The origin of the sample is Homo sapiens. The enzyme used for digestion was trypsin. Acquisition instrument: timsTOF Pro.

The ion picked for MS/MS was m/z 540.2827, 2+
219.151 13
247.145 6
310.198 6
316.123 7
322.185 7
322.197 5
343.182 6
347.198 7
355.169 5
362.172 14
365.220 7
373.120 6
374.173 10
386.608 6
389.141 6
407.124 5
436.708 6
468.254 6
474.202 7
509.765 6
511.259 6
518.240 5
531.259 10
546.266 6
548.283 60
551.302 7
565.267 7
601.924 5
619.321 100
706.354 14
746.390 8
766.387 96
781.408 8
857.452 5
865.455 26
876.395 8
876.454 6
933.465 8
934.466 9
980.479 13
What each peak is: y2 +FR 322.185, y4 +PE 548.283, y5 +A 619.321, y6 +F 766.387, y7 +V 865.455, y8 +D 980.479, y4-NH3 531.259, int(VF) 247.145, int(DVF) 362.172, int(PEF) 374.173
First choice: VDVFAPEFR, 0.99
PTMs: none; Chemical formula: C51H74N12O14; Backbone bonds with an ion: 6 of 8; Measured neutral mass: 1078.551 Da; Order not shown by the fragments: P6-E7, F8-R9